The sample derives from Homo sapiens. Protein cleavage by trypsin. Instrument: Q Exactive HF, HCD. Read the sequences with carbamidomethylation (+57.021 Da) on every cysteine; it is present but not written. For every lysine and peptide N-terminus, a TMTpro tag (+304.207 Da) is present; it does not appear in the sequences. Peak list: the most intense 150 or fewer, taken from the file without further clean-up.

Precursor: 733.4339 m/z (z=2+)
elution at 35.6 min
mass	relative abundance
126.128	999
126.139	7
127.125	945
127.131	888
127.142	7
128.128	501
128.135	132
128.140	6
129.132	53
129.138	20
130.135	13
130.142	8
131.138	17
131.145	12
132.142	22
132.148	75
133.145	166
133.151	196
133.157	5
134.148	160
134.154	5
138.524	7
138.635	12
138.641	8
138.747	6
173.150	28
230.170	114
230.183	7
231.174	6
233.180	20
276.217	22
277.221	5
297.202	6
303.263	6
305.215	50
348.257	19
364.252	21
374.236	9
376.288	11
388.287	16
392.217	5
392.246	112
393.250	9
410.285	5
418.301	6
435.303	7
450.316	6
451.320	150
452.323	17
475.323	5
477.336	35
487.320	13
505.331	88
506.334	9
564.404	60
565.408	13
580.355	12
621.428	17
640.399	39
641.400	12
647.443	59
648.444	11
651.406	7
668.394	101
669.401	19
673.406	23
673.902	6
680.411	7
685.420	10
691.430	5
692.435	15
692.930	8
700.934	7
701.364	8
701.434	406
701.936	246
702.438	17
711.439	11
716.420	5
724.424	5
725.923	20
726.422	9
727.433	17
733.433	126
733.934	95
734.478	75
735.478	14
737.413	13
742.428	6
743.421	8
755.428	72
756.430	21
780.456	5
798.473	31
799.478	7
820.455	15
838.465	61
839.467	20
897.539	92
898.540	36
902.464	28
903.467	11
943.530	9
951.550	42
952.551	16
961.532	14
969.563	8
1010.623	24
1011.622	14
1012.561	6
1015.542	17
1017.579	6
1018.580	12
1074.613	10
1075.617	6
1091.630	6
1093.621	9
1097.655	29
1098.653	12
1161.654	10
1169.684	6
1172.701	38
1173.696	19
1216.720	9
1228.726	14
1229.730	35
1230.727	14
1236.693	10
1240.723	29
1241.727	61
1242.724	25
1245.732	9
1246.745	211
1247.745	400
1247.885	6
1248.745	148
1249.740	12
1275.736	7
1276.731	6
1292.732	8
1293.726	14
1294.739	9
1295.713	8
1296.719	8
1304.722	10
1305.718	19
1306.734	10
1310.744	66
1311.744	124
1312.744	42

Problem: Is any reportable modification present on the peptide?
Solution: Yes. Mods: oxidation on M5.

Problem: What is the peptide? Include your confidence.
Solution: SLYSM[Oxidation]IK (0.99)

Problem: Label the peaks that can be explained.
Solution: [(126.128, "reporter"), (127.125, "reporter"), (127.131, "reporter"), (128.128, "reporter"), (128.135, "reporter"), (128.140, "reporter"), (129.132, "reporter"), (129.138, "reporter"), (130.135, "reporter"), (130.142, "reporter"), (131.138, "reporter"), (131.145, "reporter"), (132.142, "reporter"), (132.148, "reporter"), (133.145, "reporter"), (133.151, "reporter"), (133.157, "reporter"), (134.148, "reporter"), (134.154, "reporter"), (305.215, "intact tag"), (364.252, "a1+"), (392.246, "b1+"), (393.250, "b1+ 13C"), (451.320, "y1+"), (452.323, "y1+ 13C"), (477.336, "a2+"), (487.320, "b2-H2O+"), (505.331, "b2+"), (506.334, "b2+ 13C"), (564.404, "y2+"), (565.408, "y2+ 13C"), (640.399, "a3+"), (641.400, "a3+ 13C"), (647.443, "y3-CH4SO+"), (648.444, "y3-CH4SO+ 13C"), (668.394, "b3+"), (669.401, "b3+ 13C"), (701.434, "p-CH4SO++"), (701.936, "p-CH4SO++ 13C"), (702.438, "p-CH4SO++ 13C2"), (711.439, "y3+"), (724.424, "p-H2O++"), (727.433, "a4+"), (733.433, "p++"), (733.934, "p++ 13C"), (734.478, "y4-CH4SO+"), (735.478, "y4-CH4SO+ 13C"), (737.413, "b4-H2O+"), (755.428, "b4+"), (756.430, "b4+ 13C"), (780.456, "y4-H2O+"), (798.473, "y4+"), (799.478, "y4+ 13C"), (838.465, "b5-CH4SO+"), (839.467, "b5-CH4SO+ 13C"), (897.539, "y5-CH4SO+"), (898.540, "y5-CH4SO+ 13C"), (902.464, "b5+"), (903.467, "b5+ 13C"), (943.530, "y5-H2O+"), (951.550, "b6-CH4SO+"), (952.551, "b6-CH4SO+ 13C"), (961.532, "y5+"), (1010.623, "y6-CH4SO+"), (1011.622, "y6-CH4SO+ 13C"), (1015.542, "b6+"), (1074.613, "y6+"), (1075.617, "y6+ 13C")]

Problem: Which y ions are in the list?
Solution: y1, y2, y3, y4, y5 and y6.

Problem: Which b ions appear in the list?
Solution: b1, b2, b3, b4, b5 and b6.

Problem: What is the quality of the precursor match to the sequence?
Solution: Error in ppm: +1.7 (calculated m/z 733.4326).